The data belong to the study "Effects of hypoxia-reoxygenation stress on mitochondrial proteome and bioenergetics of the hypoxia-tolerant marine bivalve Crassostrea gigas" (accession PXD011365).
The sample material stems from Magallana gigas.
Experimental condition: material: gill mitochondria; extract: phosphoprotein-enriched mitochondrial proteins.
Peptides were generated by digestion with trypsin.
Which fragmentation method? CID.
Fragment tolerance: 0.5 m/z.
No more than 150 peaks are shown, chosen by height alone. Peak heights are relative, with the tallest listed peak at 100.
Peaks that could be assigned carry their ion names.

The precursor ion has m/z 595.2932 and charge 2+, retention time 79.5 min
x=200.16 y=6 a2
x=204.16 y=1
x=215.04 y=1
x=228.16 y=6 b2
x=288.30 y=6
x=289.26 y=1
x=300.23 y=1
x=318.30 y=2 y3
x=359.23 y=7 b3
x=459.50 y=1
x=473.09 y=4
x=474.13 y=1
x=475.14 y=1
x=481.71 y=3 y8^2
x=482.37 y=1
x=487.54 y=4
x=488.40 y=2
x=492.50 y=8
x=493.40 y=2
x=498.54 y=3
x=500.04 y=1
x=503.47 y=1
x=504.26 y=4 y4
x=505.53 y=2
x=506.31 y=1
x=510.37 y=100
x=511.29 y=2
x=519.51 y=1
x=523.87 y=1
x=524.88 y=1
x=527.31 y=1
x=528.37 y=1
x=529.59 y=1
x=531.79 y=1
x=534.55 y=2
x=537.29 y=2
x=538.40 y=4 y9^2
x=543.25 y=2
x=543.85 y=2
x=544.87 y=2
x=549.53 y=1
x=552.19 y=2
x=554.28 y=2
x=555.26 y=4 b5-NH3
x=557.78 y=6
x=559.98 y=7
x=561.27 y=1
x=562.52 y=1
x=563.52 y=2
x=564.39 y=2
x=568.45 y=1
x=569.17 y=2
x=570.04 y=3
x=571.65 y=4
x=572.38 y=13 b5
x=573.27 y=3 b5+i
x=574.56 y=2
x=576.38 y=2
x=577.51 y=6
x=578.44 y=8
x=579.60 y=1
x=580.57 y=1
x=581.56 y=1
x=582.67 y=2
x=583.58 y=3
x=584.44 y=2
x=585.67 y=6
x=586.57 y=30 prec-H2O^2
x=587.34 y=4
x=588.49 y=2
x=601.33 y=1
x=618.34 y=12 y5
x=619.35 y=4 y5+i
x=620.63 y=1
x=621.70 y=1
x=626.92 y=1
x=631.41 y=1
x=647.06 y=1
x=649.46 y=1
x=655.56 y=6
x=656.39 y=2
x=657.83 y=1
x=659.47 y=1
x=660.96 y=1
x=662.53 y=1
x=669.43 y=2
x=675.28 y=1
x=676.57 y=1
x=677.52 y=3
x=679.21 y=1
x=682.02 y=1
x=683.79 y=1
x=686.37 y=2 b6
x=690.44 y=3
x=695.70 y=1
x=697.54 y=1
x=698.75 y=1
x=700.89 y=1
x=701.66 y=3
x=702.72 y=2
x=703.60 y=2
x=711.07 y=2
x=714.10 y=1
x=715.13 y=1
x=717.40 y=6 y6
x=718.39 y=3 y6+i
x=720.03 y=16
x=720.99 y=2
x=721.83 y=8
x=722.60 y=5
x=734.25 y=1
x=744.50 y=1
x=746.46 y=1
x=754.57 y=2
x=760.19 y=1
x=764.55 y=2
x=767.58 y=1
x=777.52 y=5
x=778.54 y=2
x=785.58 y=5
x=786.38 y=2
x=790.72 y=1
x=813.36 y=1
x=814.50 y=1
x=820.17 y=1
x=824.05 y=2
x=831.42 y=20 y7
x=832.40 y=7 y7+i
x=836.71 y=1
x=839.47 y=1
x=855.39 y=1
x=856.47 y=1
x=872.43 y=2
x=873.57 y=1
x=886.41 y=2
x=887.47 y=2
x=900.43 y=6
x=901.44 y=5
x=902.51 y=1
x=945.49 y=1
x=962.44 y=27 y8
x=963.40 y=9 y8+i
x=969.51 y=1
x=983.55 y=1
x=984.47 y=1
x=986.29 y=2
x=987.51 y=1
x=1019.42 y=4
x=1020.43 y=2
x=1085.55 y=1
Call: NLMNVNWNGK, 99%
Monoisotopic mass: 1188.5710 Da
Matched intensity: 31%
Backbone bonds with an ion: 7 of 9
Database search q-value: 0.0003
Observed mass: 1188.572 Da
Order not fixed by the main ion series: N8-K10